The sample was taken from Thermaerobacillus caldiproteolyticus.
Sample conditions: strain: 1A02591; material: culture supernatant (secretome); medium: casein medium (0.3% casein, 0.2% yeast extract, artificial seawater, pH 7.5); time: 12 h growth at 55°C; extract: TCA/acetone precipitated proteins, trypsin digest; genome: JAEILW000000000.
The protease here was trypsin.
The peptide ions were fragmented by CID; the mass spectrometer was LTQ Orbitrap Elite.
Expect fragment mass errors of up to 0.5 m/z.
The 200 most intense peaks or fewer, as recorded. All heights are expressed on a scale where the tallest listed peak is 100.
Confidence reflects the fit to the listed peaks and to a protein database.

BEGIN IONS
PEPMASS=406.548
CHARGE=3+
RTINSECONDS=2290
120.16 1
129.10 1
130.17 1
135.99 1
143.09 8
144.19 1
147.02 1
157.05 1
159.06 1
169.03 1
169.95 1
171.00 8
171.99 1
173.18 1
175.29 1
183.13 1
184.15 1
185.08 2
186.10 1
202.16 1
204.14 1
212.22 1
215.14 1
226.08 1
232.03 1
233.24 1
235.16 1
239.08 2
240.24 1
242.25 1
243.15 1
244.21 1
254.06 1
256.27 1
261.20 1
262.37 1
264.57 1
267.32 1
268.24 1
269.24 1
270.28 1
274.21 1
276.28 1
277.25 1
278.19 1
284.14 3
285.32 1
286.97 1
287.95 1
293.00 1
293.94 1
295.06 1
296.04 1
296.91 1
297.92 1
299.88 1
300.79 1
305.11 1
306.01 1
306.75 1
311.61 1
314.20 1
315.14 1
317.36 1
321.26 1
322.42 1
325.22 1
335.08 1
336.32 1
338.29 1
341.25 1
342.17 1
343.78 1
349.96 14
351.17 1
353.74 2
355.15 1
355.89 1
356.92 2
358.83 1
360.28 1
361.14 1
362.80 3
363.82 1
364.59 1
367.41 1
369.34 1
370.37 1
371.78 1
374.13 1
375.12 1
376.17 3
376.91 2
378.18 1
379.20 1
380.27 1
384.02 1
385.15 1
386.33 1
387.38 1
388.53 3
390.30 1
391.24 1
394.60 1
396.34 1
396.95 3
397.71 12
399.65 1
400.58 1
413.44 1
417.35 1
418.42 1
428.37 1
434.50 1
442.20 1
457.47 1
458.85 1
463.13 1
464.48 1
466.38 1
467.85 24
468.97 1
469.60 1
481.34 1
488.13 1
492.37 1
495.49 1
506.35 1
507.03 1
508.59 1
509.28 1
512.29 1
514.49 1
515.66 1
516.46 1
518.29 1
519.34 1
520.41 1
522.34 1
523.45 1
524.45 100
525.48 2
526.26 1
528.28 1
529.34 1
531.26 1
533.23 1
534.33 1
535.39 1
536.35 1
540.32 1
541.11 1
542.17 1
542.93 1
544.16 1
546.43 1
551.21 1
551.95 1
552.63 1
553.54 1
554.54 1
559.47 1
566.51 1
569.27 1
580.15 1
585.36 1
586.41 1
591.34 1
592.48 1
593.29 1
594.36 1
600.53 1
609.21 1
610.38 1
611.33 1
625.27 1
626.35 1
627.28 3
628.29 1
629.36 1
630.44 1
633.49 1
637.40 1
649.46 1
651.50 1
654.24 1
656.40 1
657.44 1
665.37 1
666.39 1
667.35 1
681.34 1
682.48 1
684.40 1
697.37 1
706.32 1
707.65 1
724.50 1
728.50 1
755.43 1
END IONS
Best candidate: GLIEVDKQC(+57.02)R
Confidence: confident
PTMs: carbamidomethylation on C9 | Molecular formula: C50H88N16O17S | Calculated monoisotopic mass: 1216.6234 Da | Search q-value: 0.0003 | Protein's organism: Thermaerobacillus caldiproteolyticus | Residues the ladder does not order: G1-L2, E4-D6, K7-R10
Interpreted peaks: {"467.85": "y7++", "524.45": "y8++ +I", "349.96": "y8+++", "171.00": "b2 +GL", "284.14": "b3 +I", "627.28": "b6 +EVD", "143.09": "a2", "628.29": "b6 isotope"}